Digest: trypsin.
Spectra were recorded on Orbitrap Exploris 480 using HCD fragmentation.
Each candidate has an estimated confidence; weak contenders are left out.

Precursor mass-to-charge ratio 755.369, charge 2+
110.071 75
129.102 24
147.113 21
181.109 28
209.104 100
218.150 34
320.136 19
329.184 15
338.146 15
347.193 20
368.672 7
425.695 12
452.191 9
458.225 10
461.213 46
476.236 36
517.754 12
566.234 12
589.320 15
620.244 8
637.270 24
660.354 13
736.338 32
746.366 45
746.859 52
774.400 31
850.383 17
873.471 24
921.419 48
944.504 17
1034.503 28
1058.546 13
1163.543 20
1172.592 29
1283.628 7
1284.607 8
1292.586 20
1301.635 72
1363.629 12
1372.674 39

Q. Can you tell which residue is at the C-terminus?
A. K (lysine).

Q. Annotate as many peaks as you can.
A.
147.113 → y1
218.150 → y2
347.193 → y3
476.236 → y4
589.320 → y5
660.354 → y6
774.400 → y7
873.471 → y8
944.504 → y9
1058.546 → y10
1172.592 → y11
1301.635 → y12
1372.674 → y13
209.104 → b2
338.146 → b3
452.191 → b4
566.234 → b5
637.270 → b6
736.338 → b7
368.672 → b7 2+
850.383 → b8
425.695 → b8 2+
921.419 → b9
461.213 → b9 2+
1034.503 → b10
517.754 → b10 2+
1163.543 → b11
1292.586 → b12
1363.629 → b13
129.102 → y1-H2O
329.184 → y3-H2O
458.225 → y4-H2O
1283.628 → y12-H2O
1284.607 → y12-NH3
320.136 → b3-H2O
620.244 → b6-NH3
181.109 → a2
746.366 → precursor-H2O 2+
746.859 → precursor-NH3 2+
110.071 → Imm-H

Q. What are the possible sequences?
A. {"HAENNAVNAIEEAK": 0.99}

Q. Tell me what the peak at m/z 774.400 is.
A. The m/z 774.400 peak is y7, meaning the last 7 residues (NAIEEAK), charge 1+.

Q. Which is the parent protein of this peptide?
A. A1A0 ATPase, subunit H (atpH, Q6LYF3, Methanococcus maripaludis), residues 12 to 25.

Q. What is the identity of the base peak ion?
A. The m/z 209.104 peak is b2, meaning the first 2 residues (HA), charge 1+.